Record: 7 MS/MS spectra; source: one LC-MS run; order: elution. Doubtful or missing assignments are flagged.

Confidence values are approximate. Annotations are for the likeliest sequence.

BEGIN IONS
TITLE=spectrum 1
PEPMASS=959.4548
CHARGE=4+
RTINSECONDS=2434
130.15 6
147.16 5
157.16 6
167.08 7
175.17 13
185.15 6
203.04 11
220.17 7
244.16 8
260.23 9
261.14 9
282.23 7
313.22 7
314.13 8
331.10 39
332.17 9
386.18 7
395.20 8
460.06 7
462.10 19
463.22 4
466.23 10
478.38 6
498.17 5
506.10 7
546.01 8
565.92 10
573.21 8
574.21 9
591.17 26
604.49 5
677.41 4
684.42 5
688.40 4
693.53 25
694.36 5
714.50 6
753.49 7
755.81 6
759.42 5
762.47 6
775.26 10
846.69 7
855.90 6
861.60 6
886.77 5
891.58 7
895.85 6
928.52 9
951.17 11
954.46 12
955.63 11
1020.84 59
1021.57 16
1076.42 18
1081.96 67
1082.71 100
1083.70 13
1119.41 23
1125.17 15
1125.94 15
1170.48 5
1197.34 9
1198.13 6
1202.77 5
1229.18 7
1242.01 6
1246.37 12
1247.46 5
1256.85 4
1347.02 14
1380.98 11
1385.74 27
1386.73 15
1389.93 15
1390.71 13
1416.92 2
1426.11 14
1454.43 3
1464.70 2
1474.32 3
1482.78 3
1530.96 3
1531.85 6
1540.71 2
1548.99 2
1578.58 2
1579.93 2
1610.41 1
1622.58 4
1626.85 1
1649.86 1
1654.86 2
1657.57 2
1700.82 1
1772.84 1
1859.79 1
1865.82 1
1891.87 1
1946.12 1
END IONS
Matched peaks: y1 147.16, y7 762.47, y14 1385.74, y14²⁺ 693.53, y24²⁺ 1202.77, y25²⁺ 1246.37, y28²⁺ 1389.93, y31³⁺ 1020.84, y33³⁺ 1081.96, b2 203.04, b3 331.10, b4 462.10, b5 591.17, b7 775.26, y1-NH3 130.15, y3-H2O 386.18, b3-NH3 314.13, b5-H2O 573.21, b5-NH3 574.21, a2 175.17, b22²⁺ or y34³⁺ 1125.17, b4 isotope 463.22, y14 isotope 1386.73
Matches:
#1 SDQMEPSPLASSLSDTNKDSTGSLPGSGSTHGTSLKEK selected as M+1, probability 0.70
#2 SDQMEPSPLASSLSDTN[Deamidated]KDSTGSLPGSGSTHGTSLKEK, probability 0.15

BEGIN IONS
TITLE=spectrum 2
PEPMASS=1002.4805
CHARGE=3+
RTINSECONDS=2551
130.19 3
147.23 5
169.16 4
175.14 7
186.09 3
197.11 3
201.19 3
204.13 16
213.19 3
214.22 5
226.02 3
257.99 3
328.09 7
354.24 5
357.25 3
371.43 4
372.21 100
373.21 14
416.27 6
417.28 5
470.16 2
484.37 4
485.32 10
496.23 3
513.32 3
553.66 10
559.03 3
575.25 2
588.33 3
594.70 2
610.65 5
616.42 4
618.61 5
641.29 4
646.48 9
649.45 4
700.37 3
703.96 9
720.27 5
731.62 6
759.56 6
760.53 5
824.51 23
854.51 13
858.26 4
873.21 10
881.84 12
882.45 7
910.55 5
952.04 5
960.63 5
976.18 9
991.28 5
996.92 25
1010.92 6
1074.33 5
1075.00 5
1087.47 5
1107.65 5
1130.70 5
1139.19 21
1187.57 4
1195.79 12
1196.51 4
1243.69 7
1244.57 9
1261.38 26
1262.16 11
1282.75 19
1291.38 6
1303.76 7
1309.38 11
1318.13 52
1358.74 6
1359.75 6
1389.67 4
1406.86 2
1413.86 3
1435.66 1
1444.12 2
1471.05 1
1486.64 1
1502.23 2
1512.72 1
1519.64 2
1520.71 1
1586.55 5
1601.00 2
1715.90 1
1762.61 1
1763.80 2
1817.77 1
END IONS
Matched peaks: y1 147.23, y2 204.13, y4 372.21, y5 485.32, y6 616.42, y12 1243.69, y13 1358.74, b2 214.22, b4 328.09, b5²⁺ 213.19, b9 854.51, b10²⁺ 496.23, b11²⁺ 553.66, b13²⁺ 646.48, b16 1519.64, b17²⁺ 824.51, b18²⁺ 881.84, b19²⁺ 910.55, b23²⁺ 1139.19, b24²⁺ 1195.79, b25²⁺ 1261.38, b2-NH3 197.11, b20-H2O²⁺ 952.04, b26-NH3²⁺ 1309.38, parent-H2O³⁺ 996.92, y4 isotope 373.21, y13 isotope 1359.75, b16 isotope 1520.71
Matches:
#1 GRGGPPGQFHDNANGGQN[Deamidated]GTVQEIMIPAGK, probability 0.90
#2 GRGGPPGQFHDNAN[Deamidated]GGQNGTVQEIMIPAGK, probability 0.05
Mods: deamidation on N18
Theoretical neutral mass: 3004.4210 Da
Backbone bonds with an ion: 17 of 29
Order not shown by the fragments: G1-R2, P6-F9, N12-A13, N14-G16, T20-E23, P27-A28

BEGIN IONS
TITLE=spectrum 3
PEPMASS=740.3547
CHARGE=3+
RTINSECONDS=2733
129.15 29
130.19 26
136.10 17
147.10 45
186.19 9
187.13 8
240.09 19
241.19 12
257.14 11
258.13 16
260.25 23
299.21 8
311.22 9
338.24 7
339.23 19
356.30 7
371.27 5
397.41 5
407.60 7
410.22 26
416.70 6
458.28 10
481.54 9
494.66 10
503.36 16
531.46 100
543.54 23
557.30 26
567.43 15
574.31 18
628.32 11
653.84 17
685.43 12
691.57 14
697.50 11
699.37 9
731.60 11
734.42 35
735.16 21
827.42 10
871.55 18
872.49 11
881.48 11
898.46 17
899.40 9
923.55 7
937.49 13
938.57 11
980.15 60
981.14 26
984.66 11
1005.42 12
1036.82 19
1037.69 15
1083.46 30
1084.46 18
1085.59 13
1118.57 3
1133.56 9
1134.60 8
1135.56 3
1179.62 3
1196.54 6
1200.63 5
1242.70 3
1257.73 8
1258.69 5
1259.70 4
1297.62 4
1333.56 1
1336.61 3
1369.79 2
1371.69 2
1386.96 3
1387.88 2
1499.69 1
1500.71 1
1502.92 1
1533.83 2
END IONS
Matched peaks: y1 147.10, y5 628.32, y6 699.37, y7 827.42, y8 898.46, y10 1083.46, y11 1196.54, y12 1297.62, b2 257.14, b3 356.30, b5 574.31, y2-H2O 258.13, y8-NH3 881.48, y11-NH3 1179.62, y17-H2O²⁺ 923.55, b2-NH3 240.09, b3-H2O 338.24, b3-NH3 339.23, b4-NH3 410.22, b5-NH3 557.30, b9-H2O 1005.42, b10-H2O 1118.57, y1-H2O or b2²⁺ 129.15, parent-H2O³⁺ 734.42, imm(Y) 136.10, y8 isotope 899.40, y10 isotope 1084.46
Matches:
#1 QQVAFYGQTLGQAQAHSQEQ, probability 0.90
Mods: none
Theoretical neutral mass: 2218.0403 Da
Backbone bonds with an ion: 11 of 19
Order not shown by the fragments: A4-F5, Y6-Q8, G11-Q12, H16-E19

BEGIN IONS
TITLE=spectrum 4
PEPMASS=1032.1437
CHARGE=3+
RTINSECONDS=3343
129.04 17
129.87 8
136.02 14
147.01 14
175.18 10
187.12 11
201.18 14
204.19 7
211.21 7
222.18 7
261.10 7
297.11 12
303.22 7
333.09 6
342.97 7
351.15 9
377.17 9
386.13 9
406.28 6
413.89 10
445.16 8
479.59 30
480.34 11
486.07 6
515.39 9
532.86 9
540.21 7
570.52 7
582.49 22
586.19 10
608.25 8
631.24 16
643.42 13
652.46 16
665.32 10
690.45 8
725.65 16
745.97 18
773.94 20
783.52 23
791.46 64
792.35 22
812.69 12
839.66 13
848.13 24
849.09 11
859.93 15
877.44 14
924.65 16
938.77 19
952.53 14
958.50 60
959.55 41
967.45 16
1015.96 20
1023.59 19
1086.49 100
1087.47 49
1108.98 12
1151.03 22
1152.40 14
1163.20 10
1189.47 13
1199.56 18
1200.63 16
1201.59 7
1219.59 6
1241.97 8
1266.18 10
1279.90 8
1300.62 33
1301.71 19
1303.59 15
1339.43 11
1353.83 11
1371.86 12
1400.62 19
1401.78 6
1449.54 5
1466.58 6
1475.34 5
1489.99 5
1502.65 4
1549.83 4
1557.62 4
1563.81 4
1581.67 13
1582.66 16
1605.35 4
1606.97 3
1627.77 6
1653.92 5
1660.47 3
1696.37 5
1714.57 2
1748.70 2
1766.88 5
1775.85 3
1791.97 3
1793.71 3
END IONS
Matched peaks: y1 147.01, y3 351.15, y9 958.50, y11 1086.49, y12 1199.56, y13 1300.62, y16 1627.77, y21³⁺ 745.97, b11 1189.47, b12 1303.59, b12²⁺ 652.46, b13 1466.58, b14 1581.67, b14²⁺ 791.46, b15²⁺ 848.13, b16 1793.71, b22²⁺ 1152.40, b27²⁺ 1400.62, y1-H2O 129.04, b13-NH3 1449.54, b16-H2O 1775.85, y10²⁺ or b4 515.39, y21-H2O²⁺ or b21-NH3²⁺ 1108.98, imm(Y) 136.02, y9 isotope 959.55, y11 isotope 1087.47, y12 isotope 1200.63, y13 isotope 1301.71
Matches:
#1 MRVQDDGGSDQNYDIVTIGAPAAHCQGFK selected as M+1, probability 0.90

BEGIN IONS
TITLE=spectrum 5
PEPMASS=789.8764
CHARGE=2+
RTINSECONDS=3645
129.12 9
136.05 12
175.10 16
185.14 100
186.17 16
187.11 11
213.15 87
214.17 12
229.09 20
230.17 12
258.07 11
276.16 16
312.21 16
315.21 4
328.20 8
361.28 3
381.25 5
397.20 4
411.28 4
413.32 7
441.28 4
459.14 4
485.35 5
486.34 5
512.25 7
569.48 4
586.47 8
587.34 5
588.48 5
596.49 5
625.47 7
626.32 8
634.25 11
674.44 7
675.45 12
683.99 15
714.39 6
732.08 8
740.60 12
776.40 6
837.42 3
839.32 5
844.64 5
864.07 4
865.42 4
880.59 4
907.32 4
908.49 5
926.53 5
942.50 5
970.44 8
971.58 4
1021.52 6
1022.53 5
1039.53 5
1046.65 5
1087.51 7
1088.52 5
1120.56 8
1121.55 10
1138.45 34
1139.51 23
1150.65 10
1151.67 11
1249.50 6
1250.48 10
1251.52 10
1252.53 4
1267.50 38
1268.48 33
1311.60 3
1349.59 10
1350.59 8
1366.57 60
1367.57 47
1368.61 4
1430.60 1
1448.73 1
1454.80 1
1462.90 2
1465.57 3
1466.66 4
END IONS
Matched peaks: y1 175.10, y2 258.07, y3 361.28, y6 675.45, y10 1138.45, y11 1267.50, y11²⁺ 634.25, y12 1366.57, y12²⁺ 683.99, y13 1465.57, b2 213.15, b3 312.21, b4 441.28, y10-H2O 1120.56, y11-H2O 1249.50, y11-NH3 1250.48, y12-NH3 1349.59, y13-NH3 1448.73, a2 185.14, a4 413.32, y10 isotope 1139.51, y11-NH3 isotope 1251.52, y11 isotope 1268.48, y12-NH3 isotope 1350.59, y12 isotope 1367.57
Matches:
#1 LVVECVM[+15.9949]NNVTCT[-18.0106]R, probability 0.20
#2 LVVECVM[+15.9949]NNVT[-18.0106]CTR, probability 0.20

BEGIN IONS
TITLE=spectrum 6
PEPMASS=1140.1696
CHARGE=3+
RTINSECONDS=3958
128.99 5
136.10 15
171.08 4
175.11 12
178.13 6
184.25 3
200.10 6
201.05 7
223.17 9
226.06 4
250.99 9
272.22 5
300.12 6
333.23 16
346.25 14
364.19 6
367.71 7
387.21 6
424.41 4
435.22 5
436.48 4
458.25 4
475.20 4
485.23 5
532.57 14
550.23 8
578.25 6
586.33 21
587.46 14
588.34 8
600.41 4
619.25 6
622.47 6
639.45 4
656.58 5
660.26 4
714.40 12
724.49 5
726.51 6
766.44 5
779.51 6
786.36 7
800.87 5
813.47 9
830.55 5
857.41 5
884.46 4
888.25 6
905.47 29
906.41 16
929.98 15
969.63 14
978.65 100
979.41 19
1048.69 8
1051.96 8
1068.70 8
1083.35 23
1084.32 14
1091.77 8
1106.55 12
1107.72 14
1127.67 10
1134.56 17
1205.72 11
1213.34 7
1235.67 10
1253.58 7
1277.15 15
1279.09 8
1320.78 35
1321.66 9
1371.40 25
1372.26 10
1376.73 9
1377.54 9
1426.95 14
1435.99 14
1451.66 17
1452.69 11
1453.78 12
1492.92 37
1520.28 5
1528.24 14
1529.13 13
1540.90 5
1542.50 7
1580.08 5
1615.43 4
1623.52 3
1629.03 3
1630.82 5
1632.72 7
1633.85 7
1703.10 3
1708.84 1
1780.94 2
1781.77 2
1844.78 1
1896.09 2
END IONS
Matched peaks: y1 175.11, y3 333.23, y17²⁺ 929.98, y18²⁺ 978.65, y20²⁺ 1083.35, y24²⁺ 1277.15, y25²⁺ 1320.78, y26²⁺ 1371.40, y28²⁺ 1492.92, y29²⁺ 1528.24, b2 250.99, b3 364.19, b4 435.22, b5 550.23, b12 1253.58, b24²⁺ 1205.72, y18-H2O²⁺ 969.63, b3-H2O 346.25, b6-H2O 660.26, b9-H2O 905.47, b18-NH3 1844.78, a2 223.17, parent-H2O³⁺ 1134.56, imm(Y) 136.10
Matches:
#1 YSLADQTSGDQSPLPPCTPT[-18.0106]PPCAEM[+15.9949]REDSAR, probability 0.15
#2 YSLADQTSGDQSPLPPCT[-18.0106]PTPPCAEM[+15.9949]REDSAR, probability 0.10
#3 YSLADQTSGDQSPLPPCTPTPPCAEM[+15.9949]RED[-18.0106]SAR, probability 0.05

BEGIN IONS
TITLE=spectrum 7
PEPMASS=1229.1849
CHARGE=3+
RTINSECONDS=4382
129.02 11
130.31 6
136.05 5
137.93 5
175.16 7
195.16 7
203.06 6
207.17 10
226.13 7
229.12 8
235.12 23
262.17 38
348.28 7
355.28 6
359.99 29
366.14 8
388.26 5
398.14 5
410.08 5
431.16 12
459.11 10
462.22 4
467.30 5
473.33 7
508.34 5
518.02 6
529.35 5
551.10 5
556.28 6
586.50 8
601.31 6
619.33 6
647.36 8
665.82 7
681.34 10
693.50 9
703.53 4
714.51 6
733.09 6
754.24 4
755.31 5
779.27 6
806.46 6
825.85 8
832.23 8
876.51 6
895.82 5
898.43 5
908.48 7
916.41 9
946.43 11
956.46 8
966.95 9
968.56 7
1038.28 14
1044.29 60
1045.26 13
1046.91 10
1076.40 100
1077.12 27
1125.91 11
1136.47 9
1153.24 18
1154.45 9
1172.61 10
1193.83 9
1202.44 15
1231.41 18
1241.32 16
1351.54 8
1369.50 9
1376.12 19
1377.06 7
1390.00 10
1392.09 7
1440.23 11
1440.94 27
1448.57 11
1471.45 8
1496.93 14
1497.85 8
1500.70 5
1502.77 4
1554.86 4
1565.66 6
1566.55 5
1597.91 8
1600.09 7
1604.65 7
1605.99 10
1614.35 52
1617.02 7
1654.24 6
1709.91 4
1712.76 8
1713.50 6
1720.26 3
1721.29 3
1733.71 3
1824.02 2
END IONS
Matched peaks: y1 175.16, y2 262.17, y8 946.43, y12²⁺ 755.31, y22²⁺ 1202.44, y25²⁺ 1376.12, y26²⁺ 1440.94, y27²⁺ 1496.93, y28²⁺ 1565.66, y29²⁺ 1614.35, y29³⁺ 1076.40, b2 229.12, b4 459.11, b5 556.28, b6 693.50, b7 806.46, b23²⁺ 1231.41, b31²⁺ 1712.76, y4-H2O 462.22, y31-H2O²⁺ 1720.26, a4 431.16, y19²⁺ or y28³⁺ 1044.29, y31³⁺ or b22²⁺ 1153.24, imm(Y) 136.05
Matches:
#1 LDMVPHLETDMMQ[+0.9840]GGVYGSGGERYDSYESCDSR, probability 0.60
#2 LDMVPHLETDMMQGGVYGSGGERYDSYESCDSR selected as M+1, probability 0.25

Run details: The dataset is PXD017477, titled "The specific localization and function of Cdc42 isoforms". Organism(s): Homo sapiens. The study asks whether the two splice isoforms of CDC42, the ubiquitous (CDC42u) and the brain isoform (CDC42b), bind different partners. GFP-tagged constitutively active forms of each isoform, and a GFP-only control, were expressed in HEK cells and pulled down with GFP-Trap beads. Co-precipitated proteins were identified by LC-MS/MS with 4 replicates per condition. Sample conditions: strain: HEK; material: cell lysate; extract: GFP-Trap immunoprecipitation, on-bead trypsin/LysC digest; time: 2 days after transfection. Proteins were digested with trypsin. Instrument: Orbitrap Fusion, HCD. The fragment scans are low resolution (about ±0.5 m/z).